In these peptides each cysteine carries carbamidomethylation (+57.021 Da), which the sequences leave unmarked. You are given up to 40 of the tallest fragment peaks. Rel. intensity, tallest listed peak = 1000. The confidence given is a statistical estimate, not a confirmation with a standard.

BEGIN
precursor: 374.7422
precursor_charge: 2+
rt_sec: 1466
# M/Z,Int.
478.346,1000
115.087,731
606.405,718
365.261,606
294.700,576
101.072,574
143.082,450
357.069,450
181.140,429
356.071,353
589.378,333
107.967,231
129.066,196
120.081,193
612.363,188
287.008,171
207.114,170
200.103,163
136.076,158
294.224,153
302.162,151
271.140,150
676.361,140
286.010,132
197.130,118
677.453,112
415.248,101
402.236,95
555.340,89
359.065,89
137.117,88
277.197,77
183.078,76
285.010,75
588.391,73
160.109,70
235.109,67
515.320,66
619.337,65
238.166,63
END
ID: AAQLAIR[Label:13C(6)] 0.99
Precursor error: -0.0 ppm | Matched intensity: 55% | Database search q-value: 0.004 | From protein: Large ribosomal subunit protein eL32 (RPL32, P62910) | Position in protein: 115-121
Matched peaks: immonium Q at 101.07; a2+ at 115.09; b2+ at 143.08; y1+ at 181.14; int AQ at 200.10; b3+ at 271.14; y2-NH3+ at 277.20; y2+ at 294.22; y3+ at 365.26; y4+ at 478.35; y5-NH3+ at 589.38; y5+ at 606.41

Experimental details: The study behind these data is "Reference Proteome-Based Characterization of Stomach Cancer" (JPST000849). Biological source: Homo sapiens. Gastric cancer cell lysates mixed with a heavy SILAC-labelled reference proteome, digested, peptides fractionated, and fractions analysed by LC-MS/MS on a Q Exactive. Enzyme used for proteolysis: trypsin. Note that the data were acquired on Q Exactive with HCD fragmentation.